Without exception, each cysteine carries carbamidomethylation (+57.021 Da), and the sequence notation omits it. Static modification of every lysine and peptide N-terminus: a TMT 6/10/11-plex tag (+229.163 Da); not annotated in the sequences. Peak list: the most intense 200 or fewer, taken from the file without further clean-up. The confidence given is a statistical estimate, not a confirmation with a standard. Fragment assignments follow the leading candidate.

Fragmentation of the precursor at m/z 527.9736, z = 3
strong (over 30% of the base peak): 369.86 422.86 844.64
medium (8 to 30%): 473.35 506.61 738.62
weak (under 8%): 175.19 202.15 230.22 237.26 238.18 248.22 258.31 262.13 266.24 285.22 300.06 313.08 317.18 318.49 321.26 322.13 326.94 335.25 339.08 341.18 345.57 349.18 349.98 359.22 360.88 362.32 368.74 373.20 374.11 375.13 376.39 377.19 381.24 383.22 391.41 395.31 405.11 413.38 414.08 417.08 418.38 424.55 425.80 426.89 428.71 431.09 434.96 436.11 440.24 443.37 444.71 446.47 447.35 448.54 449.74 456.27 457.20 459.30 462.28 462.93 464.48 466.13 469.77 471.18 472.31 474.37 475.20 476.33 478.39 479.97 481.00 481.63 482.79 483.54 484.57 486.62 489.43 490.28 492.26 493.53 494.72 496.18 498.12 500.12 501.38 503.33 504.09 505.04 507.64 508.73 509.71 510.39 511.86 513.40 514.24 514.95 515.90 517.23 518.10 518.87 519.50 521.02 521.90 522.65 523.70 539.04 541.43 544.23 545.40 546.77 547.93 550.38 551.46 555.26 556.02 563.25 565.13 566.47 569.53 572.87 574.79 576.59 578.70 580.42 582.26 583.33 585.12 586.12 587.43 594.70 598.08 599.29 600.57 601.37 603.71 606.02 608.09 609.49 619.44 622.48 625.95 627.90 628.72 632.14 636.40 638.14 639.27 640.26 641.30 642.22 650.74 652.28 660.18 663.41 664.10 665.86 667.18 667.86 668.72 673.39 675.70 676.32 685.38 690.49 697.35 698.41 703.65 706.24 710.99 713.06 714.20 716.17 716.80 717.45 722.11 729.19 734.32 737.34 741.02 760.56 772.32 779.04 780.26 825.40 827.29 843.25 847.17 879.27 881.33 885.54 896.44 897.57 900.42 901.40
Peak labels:
m/z 376.39: y1
m/z 473.35: y2
m/z 641.30: y4
m/z 738.62: y5
m/z 369.86: y5^2
m/z 443.37: y6^2
m/z 472.31: b2
m/z 697.35: b4
m/z 844.64: b5
m/z 422.86: b5^2
m/z 471.18: b6^2
m/z 541.43: a3
m/z 377.19: y1 M+1
m/z 474.37: y2 M+1
m/z 642.22: y4 M+1
m/z 698.41: b4 M+1
Top candidate: EIPQM(+15.99)PPAPK
Probability correct: 99%
Calculated mass: 1580.9002 Da; Share of listed intensity explained: 59%; Backbone bonds with an ion: 6 of 9; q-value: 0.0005; Species: Paratrimastix pyriformis; Observed mass: 1580.899 Da; Order taken from the database: E1-I2, P3-Q4, P7-A8

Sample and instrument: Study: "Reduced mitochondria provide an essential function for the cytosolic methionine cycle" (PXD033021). Biological source: Paratrimastix pyriformis. Sample conditions: material: cells; tmt channels: differential centrifugation subcellular fractions (LOPIT). The digestion used trypsin. MS instrument: Orbitrap Fusion | fragmentation: CID. Low-resolution MS/MS; allow 0.5 m/z on fragment masses.